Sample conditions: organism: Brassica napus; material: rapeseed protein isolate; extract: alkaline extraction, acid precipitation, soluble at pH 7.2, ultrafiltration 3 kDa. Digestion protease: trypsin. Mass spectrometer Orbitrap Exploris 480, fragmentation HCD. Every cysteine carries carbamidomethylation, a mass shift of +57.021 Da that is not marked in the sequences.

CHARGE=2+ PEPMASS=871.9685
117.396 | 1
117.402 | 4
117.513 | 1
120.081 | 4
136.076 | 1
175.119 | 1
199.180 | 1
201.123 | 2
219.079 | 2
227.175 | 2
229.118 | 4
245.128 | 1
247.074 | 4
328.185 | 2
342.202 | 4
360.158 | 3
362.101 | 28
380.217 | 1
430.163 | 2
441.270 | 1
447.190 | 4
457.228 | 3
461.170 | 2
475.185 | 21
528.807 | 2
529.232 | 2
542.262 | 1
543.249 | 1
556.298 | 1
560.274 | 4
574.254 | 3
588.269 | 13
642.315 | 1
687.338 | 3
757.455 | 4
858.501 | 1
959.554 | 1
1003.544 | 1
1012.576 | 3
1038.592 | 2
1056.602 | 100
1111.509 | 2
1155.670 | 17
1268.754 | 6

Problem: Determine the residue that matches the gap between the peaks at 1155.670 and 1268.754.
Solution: Gap 113.084: leucine or isoleucine (L/I), residue mass 113.084.

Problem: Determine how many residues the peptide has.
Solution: The peptide has 16 residues.

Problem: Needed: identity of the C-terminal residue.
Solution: R = arginine.

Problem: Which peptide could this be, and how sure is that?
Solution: DMDLLVPTTPLTSLAR (almost certain, 99%)

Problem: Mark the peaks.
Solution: [(175.119, "y1"), (199.180, "internal LL-CO"), (201.123, "internal SL"), (219.079, "a2"), (227.175, "internal LL"), (229.118, "internal DL"), (247.074, "b2"), (342.202, "internal DLL"), (360.158, "internal MDL"), (362.101, "b3"), (441.270, "internal DLLV"), (447.190, "a4"), (475.185, "b4"), (528.807, "y10^2"), (560.274, "a5"), (588.269, "b5"), (687.338, "b6"), (757.455, "y7"), (858.501, "y8"), (959.554, "y9"), (1038.592, "y10-H2O"), (1056.602, "y10"), (1155.670, "y11"), (1268.754, "y12")]